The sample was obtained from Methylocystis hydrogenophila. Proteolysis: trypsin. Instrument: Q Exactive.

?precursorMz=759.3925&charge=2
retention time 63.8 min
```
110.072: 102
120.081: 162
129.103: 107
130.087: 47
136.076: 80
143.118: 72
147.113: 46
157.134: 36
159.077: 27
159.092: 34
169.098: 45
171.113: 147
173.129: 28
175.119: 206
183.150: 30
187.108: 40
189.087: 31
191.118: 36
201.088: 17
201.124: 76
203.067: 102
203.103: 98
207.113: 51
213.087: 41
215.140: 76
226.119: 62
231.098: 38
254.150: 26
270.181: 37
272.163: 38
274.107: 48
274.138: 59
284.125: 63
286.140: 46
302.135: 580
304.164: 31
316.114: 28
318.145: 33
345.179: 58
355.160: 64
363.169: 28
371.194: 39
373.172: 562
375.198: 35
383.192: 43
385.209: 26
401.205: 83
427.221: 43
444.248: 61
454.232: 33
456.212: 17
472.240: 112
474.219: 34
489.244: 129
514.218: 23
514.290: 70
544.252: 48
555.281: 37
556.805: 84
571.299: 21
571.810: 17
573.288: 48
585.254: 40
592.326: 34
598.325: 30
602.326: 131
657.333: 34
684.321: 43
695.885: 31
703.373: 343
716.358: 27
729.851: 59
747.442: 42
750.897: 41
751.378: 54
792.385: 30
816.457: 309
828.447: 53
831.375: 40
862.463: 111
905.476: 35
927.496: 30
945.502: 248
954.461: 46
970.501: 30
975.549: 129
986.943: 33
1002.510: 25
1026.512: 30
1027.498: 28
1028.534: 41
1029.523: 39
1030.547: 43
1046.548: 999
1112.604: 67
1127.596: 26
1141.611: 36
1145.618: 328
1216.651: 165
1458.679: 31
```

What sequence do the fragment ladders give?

Precursor at m/z 759.3925 and 2+, hence neutral mass 1516.770 Da.

y-ion series, C-terminus onward, starting at 19.018 (water plus a proton):
y1 175.119: +156.101 = R
y2 304.164: +129.045 = E
y3 375.198: +71.034 = A
y4 489.244: +114.046 = N
y5 602.326: +113.082 = L/I
y6 703.373: +101.047 = T
y7 816.457: +113.084 = L/I
y8 945.502: +129.045 = E
y9 1046.548: +101.046 = T
y10 1145.618: +99.070 = V
y11 1216.651: +71.033 = A
From the end of the y ladder to the whole peptide (MH+): 301.13 = an unread stretch

b ions, from the N-terminus, starting at a proton (1.007):
b2 203.067: +202.060 = possibly A + M, or D + S (order not shown)
b3 302.135: +99.068 = V
b4 373.172: +71.037 = A
b5 472.240: +99.068 = V
b6 573.288: +101.048 = T

The steps fix [202.060 Da]VAVTELTLNAER, where a mass stands for residues that they leave open. L = Leu or Ile.

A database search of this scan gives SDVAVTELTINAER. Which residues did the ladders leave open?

202.060 = SD (calculated 202.059)
Its calculated mass is 1516.773 Da, and the precursor gives 1516.770.

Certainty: confident
Fragment annotation: [(143.12, "VA-CO internal"), (171.11, "VA internal"), (173.13, "VT-CO internal"), (175.12, "y1+"), (201.09, "AE internal"), (201.12, "VT internal"), (203.07, "b2+"), (203.10, "TE-CO internal"), (213.09, "TE-H2O internal"), (215.14, "LT internal"), (231.10, "TE internal"), (254.15, "AVT-H2O internal"), (270.18, "VAV internal"), (272.16, "AVT internal"), (274.14, "a3+"), (284.13, "b3-H2O+"), (286.14, "DVA internal"), (302.14, "b3+"), (304.16, "y2+"), (345.18, "a4+"), (355.16, "b4-H2O+"), (373.17, "b4+"), (375.20, "y3+"), (385.21, "DVAV internal"), (401.21, "AVTE internal"), (444.25, "a5+"), (454.23, "b5-H2O+"), (472.24, "b5+"), (489.24, "y4+"), (555.28, "b6-H2O+"), (573.29, "b6+"), (602.33, "y5+"), (684.32, "b7-H2O+"), (703.37, "y6+"), (816.46, "y7+"), (927.50, "y8-H2O+"), (945.50, "y8+"), (1028.53, "y9-H2O+"), (1029.52, "y9-NH3+"), (1046.55, "y9+"), (1127.60, "y10-H2O+"), (1145.62, "y10+"), (1216.65, "y11+")]